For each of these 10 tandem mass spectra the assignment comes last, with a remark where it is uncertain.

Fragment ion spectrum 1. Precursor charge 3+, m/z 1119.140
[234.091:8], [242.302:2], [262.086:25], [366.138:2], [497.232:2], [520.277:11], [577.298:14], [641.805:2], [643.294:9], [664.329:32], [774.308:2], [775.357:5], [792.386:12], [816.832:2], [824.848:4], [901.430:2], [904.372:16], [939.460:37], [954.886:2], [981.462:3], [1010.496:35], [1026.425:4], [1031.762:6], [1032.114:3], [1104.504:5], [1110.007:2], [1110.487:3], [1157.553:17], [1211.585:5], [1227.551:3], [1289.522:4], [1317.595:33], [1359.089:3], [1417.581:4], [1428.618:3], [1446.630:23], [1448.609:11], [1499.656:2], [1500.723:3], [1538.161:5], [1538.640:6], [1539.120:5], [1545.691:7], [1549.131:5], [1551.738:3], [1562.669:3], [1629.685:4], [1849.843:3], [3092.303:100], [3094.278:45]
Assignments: 520.277 = y4, 577.298 = y5, 664.329 = y6, 792.386 = y7, 939.460 = y8, 1010.496 = y9, 1157.553 = y10, 1317.595 = y11, 1446.630 = y12, 1545.691 = y13, 3092.303 = y26, 262.086 = b2, 904.372 = b7, 1289.522 = b10, 1417.581 = b11, 824.848 = b14^2, 775.357 = y7-NH3, 497.232 = y9-NH3^2, 1428.618 = y12-H2O, 1359.089 = y23-NH3^2, 1538.161 = y26-NH3^2, 234.091 = a2, 643.294 = int PTC(+57.02)QR
Possible peptides: {"TC(+57.02)PTC(+57.02)QRPC(+57.02)QQSGSC(+57.02)VEC(+57.02)FAFQSGPFEK with an M+2 precursor": "firm"}
Protein: Integrin beta (itgb2, E7FCN5) | Position in protein: 611-638 | Protein's organism: Danio rerio | Order not shown by the fragments: T1-C2, P3-R7, P8-Q10, S12-S14, P25-K28

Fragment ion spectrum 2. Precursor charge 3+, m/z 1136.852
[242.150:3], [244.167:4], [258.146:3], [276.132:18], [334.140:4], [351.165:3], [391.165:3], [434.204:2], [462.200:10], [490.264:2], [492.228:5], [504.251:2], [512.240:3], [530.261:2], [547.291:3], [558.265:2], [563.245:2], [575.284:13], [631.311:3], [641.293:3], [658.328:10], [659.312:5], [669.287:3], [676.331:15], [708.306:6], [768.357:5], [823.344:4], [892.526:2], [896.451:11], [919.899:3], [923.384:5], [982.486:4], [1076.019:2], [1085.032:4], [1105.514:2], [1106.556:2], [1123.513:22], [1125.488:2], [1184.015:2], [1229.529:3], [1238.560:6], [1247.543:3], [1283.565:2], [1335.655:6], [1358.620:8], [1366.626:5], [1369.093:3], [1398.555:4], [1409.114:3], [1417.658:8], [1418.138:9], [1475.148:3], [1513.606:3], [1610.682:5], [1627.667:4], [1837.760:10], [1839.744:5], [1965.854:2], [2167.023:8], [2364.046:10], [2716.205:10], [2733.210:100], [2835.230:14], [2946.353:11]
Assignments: 492.228 = y4, 708.306 = y6, 923.384 = y8, 1123.513 = y10, 1238.560 = y11, 1398.555 = y12, 1513.606 = y13, 1627.667 = y14, 1837.760 = y16, 1965.854 = y17, 1247.543 = y23^2, 2733.210 = y26, 1417.658 = y27^2, 334.140 = b3, 462.200 = b4, 575.284 = b5, 676.331 = b6, 258.146 = y2-H2O, 1105.514 = y10-H2O, 2716.205 = y26-NH3, 1358.620 = y26-NH3^2, 1409.114 = y27-NH3^2, 558.265 = b5-NH3, 658.328 = b6-H2O, 659.312 = b6-NH3, 434.204 = a4, 547.291 = a5, 242.150 = int QL, 276.132 = int FQ, 391.165 = int DFQ, 490.264 = int FQLT
Possible peptides: {"ADFQLTPAAEGGGEVKPLNDC(+57.02)N(+0.98)SLTNTDTDEK": "good"}
Protein: Complement component C9 (c9, B8A565) | Position in protein: 460-491 | Protein's organism: Danio rerio | Order not shown by the fragments: A1-F3, P7-A9, E10-V15, P17-L18, S23-L24, T25-N26, T27-D28, T29-K32

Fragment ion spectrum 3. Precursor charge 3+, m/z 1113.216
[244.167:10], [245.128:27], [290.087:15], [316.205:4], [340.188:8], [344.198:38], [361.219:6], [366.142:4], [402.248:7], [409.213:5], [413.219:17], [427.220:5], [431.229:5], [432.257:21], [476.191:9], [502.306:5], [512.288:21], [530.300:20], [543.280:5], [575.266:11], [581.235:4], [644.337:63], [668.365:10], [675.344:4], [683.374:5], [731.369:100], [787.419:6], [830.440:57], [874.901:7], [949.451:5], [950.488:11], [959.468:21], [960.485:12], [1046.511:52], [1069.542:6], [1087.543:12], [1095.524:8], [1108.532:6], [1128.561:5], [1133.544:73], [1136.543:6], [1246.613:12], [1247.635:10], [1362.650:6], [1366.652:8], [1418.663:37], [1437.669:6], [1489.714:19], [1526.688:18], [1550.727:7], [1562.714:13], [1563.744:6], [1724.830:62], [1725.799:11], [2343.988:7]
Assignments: 361.219 = y3, 432.257 = y4, 644.337 = y6, 731.369 = y7, 830.440 = y8, 1046.511 = y10, 1133.544 = y11, 1489.714 = y15, 431.229 = b4, 530.300 = b5, 413.219 = b4-H2O, 512.288 = b5-H2O, 502.306 = a5, 245.128 = int PF, 340.188 = int PEL, 344.198 = int VPF, 427.220 = int PELS, 668.365 = int PELSLQ, 683.374 = int PFVPEL
Possible peptides: {"SVPFVPELSLQNSQASYAGDLSSEVSPDASVR with an M+1 precursor": "good"}
Order not shown by the fragments: S1-F4, P6-Y17, A18-L21, S23-E24, P27-D28, S30-R32

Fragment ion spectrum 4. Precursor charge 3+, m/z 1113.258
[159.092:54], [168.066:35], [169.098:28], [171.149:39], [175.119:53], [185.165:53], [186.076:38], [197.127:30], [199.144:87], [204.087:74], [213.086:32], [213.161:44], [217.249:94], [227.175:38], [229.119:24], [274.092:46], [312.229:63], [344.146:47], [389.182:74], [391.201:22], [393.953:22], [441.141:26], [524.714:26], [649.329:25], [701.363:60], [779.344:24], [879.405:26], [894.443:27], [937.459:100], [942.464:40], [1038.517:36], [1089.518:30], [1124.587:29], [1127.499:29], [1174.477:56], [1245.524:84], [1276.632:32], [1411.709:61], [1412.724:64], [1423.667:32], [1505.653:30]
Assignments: 175.119 = y1, 937.459 = y8, 1038.517 = y9, 1411.709 = y12, 942.464 = y16^2, 199.144 = b2, 312.229 = b3, 649.329 = y5-NH3, 171.149 = a2, 1412.724 = y12 iso1
Possible peptides: {"VVLLSFQSGYIFVQTDKPIYTPSSTVQYR with an M+1 precursor": "good"}
Protein: Complement C3a.1 precursor (c3a.1, A0A8M1P7C1) | Position in protein: 120-148 | Protein's organism: Danio rerio | Order not shown by the fragments: L4-V13, Q14-K17, P18-Y20, P22-Y28

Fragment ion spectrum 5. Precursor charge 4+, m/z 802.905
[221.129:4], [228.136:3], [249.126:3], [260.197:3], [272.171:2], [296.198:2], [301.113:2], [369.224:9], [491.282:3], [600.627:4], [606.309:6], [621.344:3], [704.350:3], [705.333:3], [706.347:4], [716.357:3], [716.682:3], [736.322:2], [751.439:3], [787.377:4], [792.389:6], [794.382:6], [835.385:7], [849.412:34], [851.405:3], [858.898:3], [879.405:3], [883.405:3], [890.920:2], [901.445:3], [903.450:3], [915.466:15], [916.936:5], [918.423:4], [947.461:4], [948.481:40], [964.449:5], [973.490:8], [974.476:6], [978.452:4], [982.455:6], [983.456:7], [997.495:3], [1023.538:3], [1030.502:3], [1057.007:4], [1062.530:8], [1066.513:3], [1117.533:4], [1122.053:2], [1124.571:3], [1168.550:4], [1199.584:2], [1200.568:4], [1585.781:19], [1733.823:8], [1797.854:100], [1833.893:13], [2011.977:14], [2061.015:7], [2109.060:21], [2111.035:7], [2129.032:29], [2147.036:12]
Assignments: 491.282 = y5, 606.309 = y6, 792.389 = y7, 849.412 = y8, 948.481 = y9, 1733.823 = b15, 916.936 = b16^2, 973.490 = b17^2, 1030.502 = b18^2, 2147.036 = b19, 716.357 = b19^3, 858.898 = b15-NH3^2, 2129.032 = b19-H2O, 1122.053 = b20-NH3^2, 1199.584 = b22-H2O^2, 228.136 = int GAV
Possible peptides: {"ESIILHGAVLQDHC(+57.02)C(+57.02)VLNSIVGWDSTVGK with an M+1 precursor": "good"}
Protein: Mannose-1-phosphate guanylyltransferase regulatory subunit alpha-B (gmppab, Q7SXP8) | Position in protein: 323-351 | Protein's organism: Danio rerio | Order not shown by the fragments: E1-C15, S25-K29

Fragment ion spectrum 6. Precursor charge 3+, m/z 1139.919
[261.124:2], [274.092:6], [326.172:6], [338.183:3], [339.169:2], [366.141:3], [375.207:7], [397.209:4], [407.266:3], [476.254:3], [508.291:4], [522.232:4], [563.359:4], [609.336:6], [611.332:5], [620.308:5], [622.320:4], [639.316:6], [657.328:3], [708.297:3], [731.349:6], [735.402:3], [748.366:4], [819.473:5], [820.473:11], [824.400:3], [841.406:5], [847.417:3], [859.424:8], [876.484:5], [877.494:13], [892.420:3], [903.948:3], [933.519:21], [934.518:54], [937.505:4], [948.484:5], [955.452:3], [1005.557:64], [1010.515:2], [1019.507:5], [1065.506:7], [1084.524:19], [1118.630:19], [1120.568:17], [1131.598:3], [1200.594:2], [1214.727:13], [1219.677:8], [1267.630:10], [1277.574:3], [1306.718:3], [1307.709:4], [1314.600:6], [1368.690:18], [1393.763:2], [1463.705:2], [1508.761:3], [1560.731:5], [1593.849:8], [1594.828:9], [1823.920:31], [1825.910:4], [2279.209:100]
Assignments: 375.207 = y3, 476.254 = y4, 620.308 = y6, 748.366 = y7, 948.484 = y9, 1120.568 = y11, 1267.630 = y12, 1368.690 = y13, 1823.920 = y18, 657.328 = b6, 859.424 = b8, 1084.524 = b10, 261.124 = y2-NH3, 903.948 = y18-NH3^2, 639.316 = b6-H2O, 841.406 = b8-H2O, 1463.705 = b14-NH3, 326.172 = int PVE, 397.209 = int PVEA, 622.320 = int PQPVEA
Possible peptides: {"EPPSFVTTPQPVEALPGTTVTFTATVQGSTPMK with an M+1 precursor": "good"}
Protein: Titin isoform X1 (ttn.2, A0AC58GHF7) | Position in protein: 6989-7021 | Protein's organism: Danio rerio | Order not shown by the fragments: E1-V6, P9-Q10, P11-L15, P16-V20, T23-A24, T25-V26, G28-S29, P31-K33

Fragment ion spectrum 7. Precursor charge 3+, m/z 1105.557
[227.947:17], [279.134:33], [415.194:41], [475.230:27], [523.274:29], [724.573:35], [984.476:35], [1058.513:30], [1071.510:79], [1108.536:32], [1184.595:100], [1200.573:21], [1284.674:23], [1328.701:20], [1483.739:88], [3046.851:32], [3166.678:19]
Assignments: 523.274 = y5, 984.476 = y8, 1071.510 = y9, 1184.595 = y10, 1483.739 = y13, 475.230 = b4, 1284.674 = b12-H2O
Possible peptides: {"NVNFFTKPPVGTWDQVAEVLSWQFSSTTK with an M+1 precursor": "tentative"}

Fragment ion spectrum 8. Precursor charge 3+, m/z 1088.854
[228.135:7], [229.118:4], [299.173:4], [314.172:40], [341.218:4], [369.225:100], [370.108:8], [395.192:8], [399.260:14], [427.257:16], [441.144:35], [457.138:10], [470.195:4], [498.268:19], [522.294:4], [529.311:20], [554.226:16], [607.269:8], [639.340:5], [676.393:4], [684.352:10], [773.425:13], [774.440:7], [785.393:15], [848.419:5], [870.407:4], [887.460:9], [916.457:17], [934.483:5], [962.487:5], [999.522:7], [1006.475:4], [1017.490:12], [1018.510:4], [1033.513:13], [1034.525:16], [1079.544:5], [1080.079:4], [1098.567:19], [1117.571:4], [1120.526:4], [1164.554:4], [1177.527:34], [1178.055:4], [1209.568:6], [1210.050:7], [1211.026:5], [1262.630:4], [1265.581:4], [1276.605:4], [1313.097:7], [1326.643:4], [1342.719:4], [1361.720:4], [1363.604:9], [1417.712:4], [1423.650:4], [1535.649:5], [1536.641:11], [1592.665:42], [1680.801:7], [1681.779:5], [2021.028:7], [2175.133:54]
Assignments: 369.225 = y3, 498.268 = y4, 684.352 = y5, 785.393 = y6, 1017.490 = y8, 1177.527 = y9, 1363.604 = y10, 1535.649 = y12, 1592.665 = y13, 1313.097 = y23^2, 314.172 = b3, 427.257 = b4, 639.340 = b6, 962.487 = b9, 1033.513 = b10, 1342.719 = b13, 399.260 = a4, 229.118 = int DI, 395.192 = int PPEA, 1034.525 = b10 iso1, 1536.641 = y12 iso1
Possible peptides: {"VVDIPDPPEAPLVTEVGGDWC(+57.02)TMTWEPPR with an M+1 precursor": "firm"}
Protein: Myosin-binding protein C, slow-type isoform X1 (mybpc1, A0AC58J6F6) | Position in protein: 753-781 | Protein's organism: Danio rerio | Order not shown by the fragments: V1-D3, P5-D6, P7-E9, P11-V13, T14-V16, G18-D19, T22-M23, P27-R29

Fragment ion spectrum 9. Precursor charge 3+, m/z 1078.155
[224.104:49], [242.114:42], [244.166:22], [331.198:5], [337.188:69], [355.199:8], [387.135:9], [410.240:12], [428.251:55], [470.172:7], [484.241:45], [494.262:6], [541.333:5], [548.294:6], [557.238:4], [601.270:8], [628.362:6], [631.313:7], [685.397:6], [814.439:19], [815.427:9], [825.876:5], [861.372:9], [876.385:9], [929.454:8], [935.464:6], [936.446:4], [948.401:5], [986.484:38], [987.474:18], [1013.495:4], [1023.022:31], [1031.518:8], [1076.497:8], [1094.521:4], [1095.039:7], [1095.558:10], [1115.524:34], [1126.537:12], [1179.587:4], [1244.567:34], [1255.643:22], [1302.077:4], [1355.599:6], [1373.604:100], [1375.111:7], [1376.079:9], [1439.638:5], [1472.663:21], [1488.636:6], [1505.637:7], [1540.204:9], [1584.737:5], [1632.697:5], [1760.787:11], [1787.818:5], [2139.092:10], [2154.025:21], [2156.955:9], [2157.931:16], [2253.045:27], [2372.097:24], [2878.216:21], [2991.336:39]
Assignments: 244.166 = y2, 331.198 = y3, 428.251 = y4, 541.333 = y5, 628.362 = y6, 685.397 = y7, 814.439 = y8, 929.454 = y9, 986.484 = y10, 1115.524 = y11, 1244.567 = y12, 1373.604 = y13, 1472.663 = y14, 2156.955 = y20, 2372.097 = y22, 1375.111 = y25^2, 2878.216 = y26, 1439.638 = y26^2, 2991.336 = y27, 242.114 = b2, 355.199 = b3, 484.241 = b4, 631.313 = b5, 861.372 = b7, 948.401 = b8, 1076.497 = b9, 1632.697 = b14, 1760.787 = b15, 410.240 = y4-H2O, 1355.599 = y13-H2O, 224.104 = b2-H2O, 337.188 = b3-H2O, 557.238 = int PSWAD
Possible peptides: {"(+57.02)-PSIEFDDSKPSWADQVEEEGDEGSLPSPK": "fair"}

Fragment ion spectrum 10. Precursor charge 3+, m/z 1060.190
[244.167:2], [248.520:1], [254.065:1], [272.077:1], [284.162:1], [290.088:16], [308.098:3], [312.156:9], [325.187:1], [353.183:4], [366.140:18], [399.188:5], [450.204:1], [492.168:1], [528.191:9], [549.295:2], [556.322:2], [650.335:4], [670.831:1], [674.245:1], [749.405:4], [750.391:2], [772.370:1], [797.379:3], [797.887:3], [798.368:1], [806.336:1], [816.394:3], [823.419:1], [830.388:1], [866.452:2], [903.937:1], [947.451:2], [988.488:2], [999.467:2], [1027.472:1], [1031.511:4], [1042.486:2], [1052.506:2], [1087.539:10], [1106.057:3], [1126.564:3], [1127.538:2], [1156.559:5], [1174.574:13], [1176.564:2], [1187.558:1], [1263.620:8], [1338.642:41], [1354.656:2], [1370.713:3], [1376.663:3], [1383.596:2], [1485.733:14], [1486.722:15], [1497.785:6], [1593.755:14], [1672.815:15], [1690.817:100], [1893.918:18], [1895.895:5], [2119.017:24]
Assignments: 549.295 = y5, 650.335 = y6, 749.405 = y7, 1126.564 = y10, 1338.642 = y12, 1593.755 = y15, 797.379 = y15^2, 1690.817 = y16, 492.168 = b5, 816.394 = b8, 988.488 = b10, 1087.539 = b11, 1174.574 = b12, 1370.713 = b14, 1485.733 = b15, 1156.559 = b23^2, 1263.620 = b25^2, 1672.815 = y16-H2O, 798.368 = b8-H2O, 284.162 = int VSP, 312.156 = int PVD, 353.183 = int PPGT, 399.188 = int SPVD, 797.887 = y15^2 iso1
Possible peptides: {"MSDASKPVTAVSPVDPPGTPDYVDVTSESVK with an M+3 precursor": "good"}
Protein: Titin isoform X1 (ttn.1, A0AC58GHJ4) | Position in protein: 22185-22215 | Protein's organism: Danio rerio | Order not shown by the fragments: M1-S5, K6-V8, T9-A10, P13-V14, P17-T19, P20-D21, Y22-V23, S27-K31

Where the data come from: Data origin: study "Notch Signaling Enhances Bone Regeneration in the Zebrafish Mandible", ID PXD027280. Sample: Danio rerio. The study asks how Notch signaling affects bone regeneration after mandibular injury in zebrafish, using pharmacological Notch inhibition and conditional transgenic Notch stimulation. Proteomics of the regenerating mandible tissue was used to examine how Notch shapes the metabolic landscape of the callus. Proteins were digested with trypsin. These spectra were measured on Q Exactive HF. Where isotope peaks gave a fragment's charge, it was converted to its singly charged m/z.